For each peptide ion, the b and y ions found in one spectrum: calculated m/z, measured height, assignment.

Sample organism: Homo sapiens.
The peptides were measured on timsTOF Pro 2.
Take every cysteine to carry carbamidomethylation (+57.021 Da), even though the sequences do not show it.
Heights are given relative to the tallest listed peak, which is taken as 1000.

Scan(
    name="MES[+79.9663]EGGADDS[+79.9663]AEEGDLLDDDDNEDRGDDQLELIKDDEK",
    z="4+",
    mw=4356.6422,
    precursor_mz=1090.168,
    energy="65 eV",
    peakList=[(506.209, 1000, "y4"), (747.388, 889, "y6"), (634.304, 771, "y5"), (1445.639, 556, "y25++"), (557.131, 494, "b4"), (1246.531, 451, "y21++"), (1303.073, 451, "y22++"), (857.238, 444, "b8"), (860.472, 444, "y7"), (989.515, 438, "y8"), (1640.434, 432, "b15"), (261.090, 420, "b2"), (837.421, 420, "y14++"), (742.211, 370, "b7"), (673.346, 358, "y11++"), (959.455, 358, "y16++"), (428.089, 346, "b3"), (276.155, 340, "y2"), (614.153, 315, "b5"), (671.174, 315, "b6"), (1339.343, 309, "b12"), (391.182, 302, "y3"), (894.934, 290, "y15++"), (1359.615, 290, "y23++"), (1131.504, 278, "y19++"), (1345.685, 278, "y11"), (1510.160, 265, "y26++"), (1753.518, 241, "b16"), (1525.407, 222, "b14"), (1189.017, 216, "y20++"), (972.265, 210, "b9"), (1749.596, 167, "b31++"), (1102.599, 154, "y9"), (1417.128, 123, "y24++"), (1073.990, 80, "y18++"), (1210.301, 74, "b11")]
)

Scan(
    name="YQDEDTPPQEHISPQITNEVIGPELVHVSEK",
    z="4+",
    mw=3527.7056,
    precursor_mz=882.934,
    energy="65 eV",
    peakList=[(599.315, 1000, "y5"), (363.187, 824, "y3"), (547.796, 683, "y10++"), (1094.584, 648, "y10"), (1207.668, 583, "y11"), (292.129, 566, "b2"), (811.467, 545, "y7"), (1111.995, 494, "b19++"), (519.285, 425, "y9++"), (651.226, 425, "b5"), (1037.563, 403, "y9"), (883.387, 395, "b15++"), (940.510, 386, "y8"), (407.156, 382, "b3"), (939.929, 378, "b16++"), (1340.701, 373, "y24++"), (462.256, 352, "y4"), (653.872, 348, "y12++"), (698.383, 326, "y6"), (752.273, 318, "b6"), (536.199, 313, "b4"), (825.938, 309, "y15++"), (995.036, 301, "y18++"), (1047.474, 296, "b18++"), (1218.072, 296, "b21++"), (604.338, 292, "y11++"), (1038.552, 283, "y19++"), (882.481, 279, "y16++"), (718.393, 266, "y13++"), (1389.227, 258, "y25++"), (819.358, 232, "b14++"), (406.237, 227, "y7++"), (990.453, 219, "b17++"), (1306.737, 215, "y12"), (1161.530, 210, "b20++"), (775.415, 206, "y14++"), (1203.480, 197, "b10"), (670.773, 193, "b11++"), (770.831, 185, "b13++"), (1878.850, 176, "b16"), (300.161, 172, "y5++"), (946.379, 163, "b8"), (1540.655, 142, "b13"), (276.155, 116, "y2"), (1765.766, 112, "b15"), (1979.898, 107, "b17"), (1549.822, 94, "y14"), (1435.779, 90, "y13"), (1340.539, 43, "b11"), (849.326, 39, "b7"), (1359.630, 39, "b24++"), (1453.623, 39, "b12"), (1650.870, 39, "y15")]
)

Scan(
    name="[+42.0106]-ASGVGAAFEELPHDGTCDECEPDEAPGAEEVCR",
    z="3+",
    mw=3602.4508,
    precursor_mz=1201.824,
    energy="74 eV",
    peakList=[(414.198, 1000, "b5"), (357.177, 850, "b4"), (258.108, 737, "b3"), (820.362, 712, "y7"), (832.384, 625, "b9"), (1458.617, 587, "y13"), (1624.148, 525, "y29++"), (703.341, 475, "b8"), (988.452, 462, "y9"), (434.218, 450, "y3"), (485.235, 413, "b6"), (1856.776, 413, "b18"), (1329.574, 350, "y12"), (692.303, 300, "y5"), (961.426, 288, "b10"), (1117.494, 288, "y10"), (1560.119, 262, "y27++"), (556.273, 125, "b7"), (917.415, 125, "y8")]
)

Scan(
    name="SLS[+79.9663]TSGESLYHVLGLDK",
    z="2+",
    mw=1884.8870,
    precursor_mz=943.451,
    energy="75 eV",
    peakList=[(432.245, 1000, "y4"), (1144.636, 954, "y10"), (262.140, 863, "y2"), (944.520, 735, "y8"), (545.329, 562, "y5"), (1057.604, 521, "y9"), (644.398, 457, "y6"), (781.457, 370, "y7"), (375.224, 361, "y3"), (556.201, 338, "b5"), (469.169, 333, "b4"), (1417.732, 297, "y13"), (829.298, 279, "b8"), (201.123, 269, "b2"), (1624.762, 251, "b15"), (942.382, 242, "b9"), (368.122, 219, "b3"), (1330.700, 219, "y12"), (1685.778, 196, "y15"), (1518.780, 192, "y14"), (1341.572, 187, "b12"), (1242.504, 173, "b11"), (1454.656, 173, "b13"), (1273.679, 142, "y11"), (742.266, 128, "b7")]
)

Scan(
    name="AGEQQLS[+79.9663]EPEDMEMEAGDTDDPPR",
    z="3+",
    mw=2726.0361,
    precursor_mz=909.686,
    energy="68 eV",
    peakList=[(369.224, 1000, "y3"), (700.326, 279, "y6"), (872.374, 275, "y8"), (258.108, 263, "b3"), (272.172, 222, "y2"), (472.209, 176, "y9++"), (1203.495, 168, "y11"), (1655.596, 156, "b14"), (943.412, 143, "y9"), (1332.537, 117, "y12"), (902.854, 113, "y16++"), (815.353, 111, "y7"), (627.310, 101, "b6"), (1264.473, 101, "b11"), (484.251, 99, "y4"), (1072.454, 99, "y10"), (514.226, 97, "b5"), (386.167, 91, "b4"), (602.251, 85, "y11++"), (1578.605, 81, "y14"), (1395.513, 71, "b12"), (408.180, 65, "y7++"), (1524.556, 57, "b13"), (923.351, 51, "b8"), (599.278, 18, "y5")]
)

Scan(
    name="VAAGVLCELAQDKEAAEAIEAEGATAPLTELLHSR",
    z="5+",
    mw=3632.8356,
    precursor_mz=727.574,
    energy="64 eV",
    peakList=[(1065.605, 1000, "y9"), (299.171, 625, "b4"), (855.468, 473, "y7"), (428.238, 401, "y7++"), (398.240, 350, "b5"), (533.306, 346, "y9++"), (484.780, 312, "y8++"), (754.421, 287, "y6"), (1136.642, 257, "y10"), (878.433, 249, "b17++"), (1075.558, 249, "y21++"), (671.354, 232, "b7"), (1494.791, 232, "y14"), (512.294, 215, "y4"), (800.397, 211, "b8"), (511.324, 207, "b6"), (175.119, 190, "y1"), (399.210, 169, "y3"), (625.378, 169, "y5"), (262.151, 135, "y2"), (313.193, 127, "y5++"), (1112.577, 122, "b11"), (568.825, 97, "y10++"), (968.552, 97, "y8"), (1237.690, 80, "y11"), (913.481, 76, "b9"), (747.899, 42, "y14++"), (1365.749, 38, "y13")]
)

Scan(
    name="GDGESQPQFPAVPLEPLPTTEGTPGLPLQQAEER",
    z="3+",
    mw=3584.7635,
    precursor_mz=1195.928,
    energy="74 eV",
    peakList=[(619.330, 1000, "y11++"), (1320.698, 797, "y25++"), (912.460, 581, "y17++"), (632.300, 461, "y5"), (1017.529, 420, "y19++"), (230.077, 406, "b3"), (504.241, 371, "y4"), (1237.654, 343, "y11"), (669.854, 329, "y12++"), (1213.548, 315, "b12"), (1310.601, 308, "b13"), (671.263, 301, "b7"), (1338.701, 287, "y12"), (760.358, 266, "y6"), (873.442, 266, "y7"), (970.495, 266, "y8"), (1187.118, 266, "y22++"), (1764.878, 266, "y33++"), (574.210, 252, "b6"), (799.322, 217, "b8"), (946.390, 182, "b9"), (1524.765, 168, "y14"), (1625.813, 133, "y15"), (1762.865, 63, "b17"), (1823.913, 63, "y17")]
)

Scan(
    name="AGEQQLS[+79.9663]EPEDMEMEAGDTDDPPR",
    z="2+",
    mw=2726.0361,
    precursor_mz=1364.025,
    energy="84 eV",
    peakList=[(369.224, 1000, "y3"), (258.108, 392, "b3"), (872.374, 368, "y8"), (627.310, 363, "b6"), (923.351, 310, "b8"), (514.226, 304, "b5"), (943.412, 275, "y9"), (815.353, 257, "y7"), (1804.700, 257, "y16"), (700.326, 246, "y6"), (1072.454, 246, "y10"), (1332.537, 240, "y12"), (1933.743, 105, "y17")]
)

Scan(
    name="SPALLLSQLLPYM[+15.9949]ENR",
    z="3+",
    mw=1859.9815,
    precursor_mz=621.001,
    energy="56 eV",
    peakList=[(289.162, 1000, "y2"), (413.182, 774, "y6++"), (682.413, 656, "b7"), (369.213, 645, "b4"), (526.266, 634, "y8++"), (825.356, 613, "y6"), (256.129, 581, "b3"), (565.240, 570, "y4"), (175.119, 441, "y1"), (810.472, 419, "b8"), (482.297, 258, "b5"), (418.204, 183, "y3")]
)

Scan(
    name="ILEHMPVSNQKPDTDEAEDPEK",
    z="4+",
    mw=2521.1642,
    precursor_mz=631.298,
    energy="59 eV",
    peakList=[(624.317, 1000, "b5"), (493.277, 688, "b4"), (227.175, 506, "b2"), (1033.432, 424, "y9"), (373.208, 412, "y3"), (312.662, 394, "b5++"), (356.218, 394, "b3"), (623.260, 382, "y11++"), (276.155, 341, "y2"), (1245.512, 341, "y11"), (488.235, 335, "y4"), (639.337, 335, "b11++"), (949.934, 318, "y17++"), (851.874, 306, "y15++"), (1148.459, 306, "y10"), (1149.572, 282, "b10"), (932.384, 271, "y8"), (617.278, 259, "y5"), (721.370, 241, "b6"), (688.315, 65, "y6"), (1021.514, 53, "b9")]
)

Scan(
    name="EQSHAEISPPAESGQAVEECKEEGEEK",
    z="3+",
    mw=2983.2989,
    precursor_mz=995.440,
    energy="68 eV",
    peakList=[(553.237, 1000, "b5"), (682.279, 935, "b6"), (1003.436, 925, "y18++"), (1008.430, 897, "y8"), (1216.542, 869, "y22++"), (882.395, 860, "b8"), (638.794, 822, "b12++"), (574.273, 794, "b11++"), (296.135, 785, "y5++"), (405.198, 785, "y3"), (683.296, 701, "y11++"), (710.821, 701, "b14++"), (718.814, 682, "y12++"), (276.155, 664, "y2"), (482.199, 654, "b4"), (462.219, 626, "y4"), (810.368, 607, "b16++"), (490.228, 580, "b9++"), (1095.479, 570, "y20++"), (1137.473, 523, "y9"), (398.185, 514, "b7++"), (591.262, 514, "y5"), (795.363, 514, "b7"), (979.448, 514, "b9"), (1076.501, 505, "b10"), (848.400, 495, "y7"), (854.870, 477, "y15++"), (919.391, 467, "y16++"), (1355.083, 448, "b25++"), (1365.584, 430, "y11"), (1564.680, 430, "y13"), (1419.604, 421, "b26++"), (720.305, 393, "y6"), (1436.621, 308, "y12"), (1276.580, 252, "b12"), (1051.963, 243, "y19++"), (1708.733, 234, "y15"), (1266.515, 122, "y10"), (1147.538, 93, "b11"), (1420.634, 93, "b14"), (569.240, 84, "y9++"), (682.310, 84, "b13++"), (1252.061, 84, "y23++")]
)